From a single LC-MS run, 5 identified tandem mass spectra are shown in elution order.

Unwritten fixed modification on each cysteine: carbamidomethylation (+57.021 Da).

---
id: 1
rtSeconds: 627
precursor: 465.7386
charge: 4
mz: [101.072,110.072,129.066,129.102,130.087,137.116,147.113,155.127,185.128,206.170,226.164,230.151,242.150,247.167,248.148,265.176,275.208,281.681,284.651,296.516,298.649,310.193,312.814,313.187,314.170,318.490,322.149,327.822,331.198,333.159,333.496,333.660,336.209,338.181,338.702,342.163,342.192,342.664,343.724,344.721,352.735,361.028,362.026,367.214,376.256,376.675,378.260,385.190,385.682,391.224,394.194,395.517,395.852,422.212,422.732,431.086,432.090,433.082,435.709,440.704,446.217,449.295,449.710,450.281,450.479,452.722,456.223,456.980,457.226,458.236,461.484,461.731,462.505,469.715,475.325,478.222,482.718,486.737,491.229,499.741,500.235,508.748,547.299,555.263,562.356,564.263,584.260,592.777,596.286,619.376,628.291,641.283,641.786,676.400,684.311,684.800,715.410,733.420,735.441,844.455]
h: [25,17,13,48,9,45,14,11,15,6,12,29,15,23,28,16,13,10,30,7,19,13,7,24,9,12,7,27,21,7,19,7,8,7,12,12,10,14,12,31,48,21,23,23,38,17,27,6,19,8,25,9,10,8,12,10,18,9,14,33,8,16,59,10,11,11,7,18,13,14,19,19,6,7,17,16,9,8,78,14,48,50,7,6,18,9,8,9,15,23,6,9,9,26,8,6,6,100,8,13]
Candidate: GRASSHSSQTQGGGSVTKK
How sure: firm, 99%
Lower-ranked matches: nothing close
Calculated monoisotopic mass: 1858.9246 Da
Share of listed intensity explained: 50%
Protein match: Prelamin-A/C (LMNA, P02545)
Protein's organism: Homo sapiens
What each peak is: [(147.113, "y1+ +K"), (275.208, "y2+ +K"), (376.256, "y3+ +T"), (475.325, "y4+ +V"), (562.356, "y5+ +S"), (281.681, "y5++"), (619.376, "y6+ +G"), (310.193, "y6++"), (676.400, "y7+ +G"), (338.702, "y7++"), (733.420, "y8+ +G"), (367.214, "y8++"), (596.286, "b6+"), (298.649, "b6++"), (342.163, "b7++ +S"), (385.682, "b8++ +S"), (449.710, "b9++ +Q"), (500.235, "b10++ +T"), (564.263, "b11++ +Q"), (592.777, "b12++ +G"), (395.517, "b12+++"), (129.102, "y1-H2O+"), (130.087, "y1-NH3+"), (715.410, "y8-H2O+"), (844.455, "y9-NH3+"), (422.732, "y9-NH3++"), (333.159, "b7-H2O++"), (376.675, "b8-H2O++"), (440.704, "b9-H2O++"), (491.229, "b10-H2O++"), (555.263, "b11-H2O++"), (584.260, "b12-NH3++"), (641.283, "b14-NH3++"), (684.311, "b15-H2O++"), (684.800, "b15-NH3++"), (461.484, "precursor-NH3++++"), (230.151, "internal-TK"), (101.072, "immonium Q"), (110.072, "immonium H"), (395.852, "b12+++ isotope"), (461.731, "precursor-NH3++++ isotope"), (641.786, "b14-NH3++ isotope")]

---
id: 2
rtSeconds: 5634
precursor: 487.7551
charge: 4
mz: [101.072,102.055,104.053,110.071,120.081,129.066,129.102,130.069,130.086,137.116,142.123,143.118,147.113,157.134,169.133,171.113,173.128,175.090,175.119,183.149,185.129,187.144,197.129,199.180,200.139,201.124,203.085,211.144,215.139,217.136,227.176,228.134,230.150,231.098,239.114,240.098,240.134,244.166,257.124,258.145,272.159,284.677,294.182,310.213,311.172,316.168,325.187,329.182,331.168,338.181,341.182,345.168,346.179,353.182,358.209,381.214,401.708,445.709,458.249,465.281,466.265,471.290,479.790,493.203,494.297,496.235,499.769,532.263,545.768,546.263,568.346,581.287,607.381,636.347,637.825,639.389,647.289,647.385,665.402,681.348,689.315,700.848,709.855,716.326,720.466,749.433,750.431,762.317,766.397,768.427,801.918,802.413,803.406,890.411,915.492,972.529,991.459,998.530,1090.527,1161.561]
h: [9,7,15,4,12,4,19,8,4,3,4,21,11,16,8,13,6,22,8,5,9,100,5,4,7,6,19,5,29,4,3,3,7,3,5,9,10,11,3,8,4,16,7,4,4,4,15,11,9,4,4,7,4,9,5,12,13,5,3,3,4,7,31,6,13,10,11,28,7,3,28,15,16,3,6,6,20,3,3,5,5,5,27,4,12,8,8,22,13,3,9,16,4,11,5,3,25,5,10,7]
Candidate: TLMALGSLAVTKN[+0.9840]DGHYR
How sure: firm, 99%
Lower-ranked matches: nothing close
Calculated monoisotopic mass: 1946.9884 Da
Share of listed intensity explained: 44%
Protein match: Transgelin (TAGLN, Q01995)
Protein's organism: Homo sapiens
What each peak is: [(175.119, "y1+ +R"), (338.181, "y2+ +Y"), (532.263, "y4+ +GH"), (647.289, "y5+ +D"), (762.317, "y6+ +N[+0.9840]"), (890.411, "y7+ +K"), (445.709, "y7++"), (991.459, "y8+ +T"), (496.235, "y8++"), (1090.527, "y9+ +V"), (545.768, "y9++"), (1161.561, "y10+ +A"), (581.287, "y10++"), (637.825, "y11++ +L"), (681.348, "y12++ +S"), (709.855, "y13++ +G"), (766.397, "y14++ +L"), (801.918, "y15++ +A"), (215.139, "b2+ +TL"), (346.179, "b3+ +M"), (700.848, "y13-H2O++"), (197.129, "b2-H2O+"), (187.144, "a2+"), (240.134, "internal-LGS-H2O"), (258.145, "internal-LGS"), (272.159, "internal-SLA"), (316.168, "internal-LMA"), (329.182, "internal-ALGS"), (104.053, "immonium M"), (110.071, "immonium H"), (802.413, "y15++ isotope")]

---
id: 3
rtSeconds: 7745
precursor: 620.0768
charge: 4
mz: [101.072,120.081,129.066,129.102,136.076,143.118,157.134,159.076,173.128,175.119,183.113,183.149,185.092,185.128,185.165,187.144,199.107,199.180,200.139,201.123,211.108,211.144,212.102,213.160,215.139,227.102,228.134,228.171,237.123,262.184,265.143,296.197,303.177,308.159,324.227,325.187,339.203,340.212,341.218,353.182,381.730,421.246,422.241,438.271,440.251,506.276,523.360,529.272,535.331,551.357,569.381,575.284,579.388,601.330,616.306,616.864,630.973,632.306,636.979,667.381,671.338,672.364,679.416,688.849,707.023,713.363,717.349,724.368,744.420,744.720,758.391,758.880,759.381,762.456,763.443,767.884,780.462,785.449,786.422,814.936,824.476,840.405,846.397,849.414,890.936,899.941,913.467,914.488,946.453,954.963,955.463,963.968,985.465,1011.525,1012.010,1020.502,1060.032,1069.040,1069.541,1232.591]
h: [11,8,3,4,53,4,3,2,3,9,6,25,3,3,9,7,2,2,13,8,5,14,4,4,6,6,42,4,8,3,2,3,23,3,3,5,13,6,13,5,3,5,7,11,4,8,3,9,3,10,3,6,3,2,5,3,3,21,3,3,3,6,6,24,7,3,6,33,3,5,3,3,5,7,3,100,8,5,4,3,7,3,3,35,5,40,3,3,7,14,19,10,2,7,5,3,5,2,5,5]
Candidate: INLPIQTYSALNFRETSPEQR
How sure: firm, 99%
Lower-ranked matches: nothing close
Calculated monoisotopic mass: 2476.2710 Da
Share of listed intensity explained: 76%
Protein match: Desmin (DES, P17661)
Protein's organism: Homo sapiens
What each peak is: [(175.119, "y1+ +R"), (303.177, "y2+ +Q"), (529.272, "y4+ +PE"), (265.143, "y4++"), (616.306, "y5+ +S"), (717.349, "y6+ +T"), (846.397, "y7+ +E"), (575.284, "y9++ +FR"), (632.306, "y10++ +N"), (688.849, "y11++ +L"), (724.368, "y12++ +A"), (767.884, "y13++ +S"), (849.414, "y14++ +Y"), (899.941, "y15++ +T"), (963.968, "y16++ +Q"), (1020.502, "y17++ +I"), (1069.040, "y18++ +P"), (228.134, "b2+ +IN"), (341.218, "b3+ +L"), (438.271, "b4+ +P"), (551.357, "b5+ +I"), (679.416, "b6+ +Q"), (780.462, "b7+ +T"), (985.465, "y8-NH3+"), (758.880, "y13-H2O++"), (840.405, "y14-H2O++"), (890.936, "y15-H2O++"), (954.963, "y16-H2O++"), (955.463, "y16-NH3++"), (1060.032, "y18-H2O++"), (211.108, "b2-NH3+"), (421.246, "b4-NH3+"), (762.456, "b7-H2O+"), (200.139, "a2+"), (523.360, "a5+"), (157.134, "internal-AL-CO"), (159.076, "internal-SA"), (183.149, "internal-LP-CO"), (185.092, "internal-SP"), (185.128, "internal-AL"), (199.107, "internal-PE-CO"), (211.144, "internal-LP"), (227.102, "internal-PE"), (324.227, "internal-LPI"), (325.187, "internal-NLP"), (339.203, "internal-PIQ"), (440.251, "internal-PIQT"), (101.072, "immonium Q"), (120.081, "immonium F"), (136.076, "immonium Y"), (759.381, "y13-H2O++ isotope"), (1069.541, "y18++ isotope")]

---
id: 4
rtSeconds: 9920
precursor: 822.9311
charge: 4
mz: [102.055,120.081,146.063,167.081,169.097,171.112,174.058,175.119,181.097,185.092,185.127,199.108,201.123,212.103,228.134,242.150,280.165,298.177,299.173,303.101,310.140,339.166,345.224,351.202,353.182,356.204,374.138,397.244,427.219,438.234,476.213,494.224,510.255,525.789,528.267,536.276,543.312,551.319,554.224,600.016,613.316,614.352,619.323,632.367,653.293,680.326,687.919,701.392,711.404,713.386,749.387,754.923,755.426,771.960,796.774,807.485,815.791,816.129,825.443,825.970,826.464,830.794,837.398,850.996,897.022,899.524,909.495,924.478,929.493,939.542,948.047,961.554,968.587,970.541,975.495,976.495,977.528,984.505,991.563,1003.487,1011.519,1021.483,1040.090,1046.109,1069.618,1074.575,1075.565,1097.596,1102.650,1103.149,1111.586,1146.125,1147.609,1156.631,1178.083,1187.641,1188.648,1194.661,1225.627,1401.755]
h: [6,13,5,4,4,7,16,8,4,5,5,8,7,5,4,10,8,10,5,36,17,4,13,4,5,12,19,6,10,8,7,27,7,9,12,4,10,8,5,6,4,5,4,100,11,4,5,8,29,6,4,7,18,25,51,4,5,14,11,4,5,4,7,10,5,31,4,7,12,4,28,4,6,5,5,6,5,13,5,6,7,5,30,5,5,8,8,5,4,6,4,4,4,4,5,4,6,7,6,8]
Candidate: [+42.0106]-MEAPTVETPPDPSPPSAPAPALVPLRAPDVAR
How sure: firm, 99%
Lower-ranked matches: nothing close
Calculated monoisotopic mass: 3287.6860 Da
Share of listed intensity explained: 57%
Protein match: Unconventional prefoldin RPB5 interactor 1 (URI1, O94763)
Protein's organism: Homo sapiens
What each peak is: [(175.119, "y1+ +R"), (345.224, "y3+ +VA"), (687.919, "y13++"), (771.960, "y15++ +PA"), (807.485, "y16++ +A"), (850.996, "y17++ +S"), (899.524, "y18++ +P"), (600.016, "y18+++"), (948.047, "y19++ +P"), (632.367, "y19+++"), (991.563, "y20++ +S"), (1040.090, "y21++ +P"), (1097.596, "y22++ +D"), (1146.125, "y23++ +P"), (1194.661, "y24++ +P"), (796.774, "y24+++"), (174.058, "b1+ +[+42.0106]-M"), (303.101, "b2+ +E"), (374.138, "b3+ +A"), (939.542, "y19-NH3++"), (554.224, "b5-H2O+"), (653.293, "b6-H2O+"), (146.063, "a1+"), (167.081, "internal-PS-H2O"), (169.097, "internal-AP"), (171.112, "internal-VA"), (181.097, "internal-PT-H2O"), (185.092, "internal-PS"), (185.127, "internal-AL"), (199.108, "internal-PT"), (201.123, "internal-TV"), (280.165, "internal-PTV-H2O"), (298.177, "internal-PTV"), (310.140, "internal-PPD"), (353.182, "internal-PPSA"), (427.219, "internal-PTVE"), (494.224, "internal-PPDPS"), (528.267, "internal-PTVET"), (102.055, "immonium E")]

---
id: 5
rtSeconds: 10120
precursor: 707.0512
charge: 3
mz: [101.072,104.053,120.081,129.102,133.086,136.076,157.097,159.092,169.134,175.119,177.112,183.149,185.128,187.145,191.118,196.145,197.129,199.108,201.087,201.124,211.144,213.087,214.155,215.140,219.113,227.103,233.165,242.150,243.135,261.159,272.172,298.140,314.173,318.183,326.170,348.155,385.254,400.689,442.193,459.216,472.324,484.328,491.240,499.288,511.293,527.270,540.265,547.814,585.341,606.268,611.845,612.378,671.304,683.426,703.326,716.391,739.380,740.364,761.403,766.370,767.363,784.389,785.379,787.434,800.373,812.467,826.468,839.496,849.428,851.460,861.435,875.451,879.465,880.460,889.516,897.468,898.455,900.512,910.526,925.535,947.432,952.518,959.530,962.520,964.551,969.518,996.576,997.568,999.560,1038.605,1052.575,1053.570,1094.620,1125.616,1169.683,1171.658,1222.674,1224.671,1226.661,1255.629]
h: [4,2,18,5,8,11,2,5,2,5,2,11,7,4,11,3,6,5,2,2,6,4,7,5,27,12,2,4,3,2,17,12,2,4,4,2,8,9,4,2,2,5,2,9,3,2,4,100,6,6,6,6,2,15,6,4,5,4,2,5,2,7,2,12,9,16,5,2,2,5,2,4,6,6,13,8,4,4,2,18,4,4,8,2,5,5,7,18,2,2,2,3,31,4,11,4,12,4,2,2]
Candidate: QTQTPDLLPEALEAQVLPR
How sure: firm, 99%
Lower-ranked matches: nothing close
Calculated monoisotopic mass: 2118.1321 Da
Share of listed intensity explained: 26%
Protein match: Cip1-interacting zinc finger protein (CIZ1, Q9ULV3)
Protein's organism: Homo sapiens
What each peak is: [(175.119, "y1+ +R"), (272.172, "y2+ +P"), (385.254, "y3+ +L"), (484.328, "y4+ +V"), (612.378, "y5+ +Q"), (683.426, "y6+ +A"), (812.467, "y7+ +E"), (925.535, "y8+ +L"), (996.576, "y9+ +A"), (1125.616, "y10+ +E"), (1222.674, "y11+ +P"), (611.845, "y11++"), (459.216, "b4+"), (671.304, "b6+ +PD"), (784.389, "b7+ +L"), (897.468, "b8+ +L"), (213.087, "b2-NH3+"), (442.193, "b4-NH3+"), (766.370, "b7-H2O+"), (767.363, "b7-NH3+"), (879.465, "b8-H2O+"), (101.072, "a1+"), (298.140, "internal-PEA"), (314.173, "internal-EAL"), (326.170, "internal-PDL"), (540.265, "internal-PEALE")]

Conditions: Species sampled: Homo sapiens. Recorded for this sample: material: prostate tissue, FFPE radical prostatectomy; extract: whole cell protein extract, FASP digest; method: super-SILAC spike-in, SAX fractionation, Q Exactive. Protease: trypsin. Fragmentation mode: HCD.